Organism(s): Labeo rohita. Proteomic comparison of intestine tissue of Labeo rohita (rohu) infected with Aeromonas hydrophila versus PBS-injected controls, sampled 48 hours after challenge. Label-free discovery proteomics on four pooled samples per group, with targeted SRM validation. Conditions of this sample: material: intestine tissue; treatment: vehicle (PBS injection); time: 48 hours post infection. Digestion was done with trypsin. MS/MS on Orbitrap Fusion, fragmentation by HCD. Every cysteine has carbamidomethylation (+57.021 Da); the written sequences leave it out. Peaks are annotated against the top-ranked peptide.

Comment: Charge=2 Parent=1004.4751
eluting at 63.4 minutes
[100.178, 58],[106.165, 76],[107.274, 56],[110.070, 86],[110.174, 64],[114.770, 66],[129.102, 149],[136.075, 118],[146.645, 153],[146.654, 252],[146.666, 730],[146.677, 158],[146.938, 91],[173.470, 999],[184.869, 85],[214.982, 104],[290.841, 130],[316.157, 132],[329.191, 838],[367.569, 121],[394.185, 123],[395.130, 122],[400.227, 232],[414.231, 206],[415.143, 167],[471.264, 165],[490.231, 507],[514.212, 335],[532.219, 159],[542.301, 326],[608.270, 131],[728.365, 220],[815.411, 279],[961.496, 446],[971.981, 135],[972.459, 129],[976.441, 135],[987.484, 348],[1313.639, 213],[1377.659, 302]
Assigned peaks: 329.191: y3, 514.212: b5-H2O, 542.301: y6, 1377.659: y13, 815.411: y8, 400.227: y4, 471.264: y5, 532.219: b5
Top hit: VSDETVSSM(ox)QLSWAAAPGR (0.90)
Modifications: oxidation on M9
Calculated monoisotopic mass: 2006.9368 Da
Precursor mass error: -0.6 ppm
Matched intensity: 29%
Cleavages seen: 7 of 18
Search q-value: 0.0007